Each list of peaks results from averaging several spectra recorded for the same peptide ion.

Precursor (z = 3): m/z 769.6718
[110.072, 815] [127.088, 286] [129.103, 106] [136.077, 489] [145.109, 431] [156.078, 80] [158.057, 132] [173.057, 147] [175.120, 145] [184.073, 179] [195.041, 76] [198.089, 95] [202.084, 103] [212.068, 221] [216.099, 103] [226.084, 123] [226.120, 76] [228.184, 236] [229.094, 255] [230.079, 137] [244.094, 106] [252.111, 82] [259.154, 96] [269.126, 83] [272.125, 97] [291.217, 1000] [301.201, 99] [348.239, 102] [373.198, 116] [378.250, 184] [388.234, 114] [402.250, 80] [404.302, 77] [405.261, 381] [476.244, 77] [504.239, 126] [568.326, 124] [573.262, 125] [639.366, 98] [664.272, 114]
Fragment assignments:
- y1, 291.22
- y2, 405.26
- y3, 568.33
- y4, 639.37
- b1, 259.15
- b2, 373.20
- b3, 504.24
- b4, 664.27
- y2-NH3, 388.23
- a3, 476.24
- internal-PGN, 269.13
- immonium Y, 136.08
- intact tag, 145.11
Candidate sequences:
#1 (itraq4)-NNMC(cam)YENNSPGNEAYNK(itraq4) (0.99)
PTMs: an iTRAQ 4-plex tag on the N-terminus, carbamidomethylation on C4 and an iTRAQ 4-plex tag on K17
Backbone bonds with an ion: 8 of 16
Stretches of unproven order: Y5-E13

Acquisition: Species of origin: Plasmodium falciparum. Method used for fragmentation: HCD.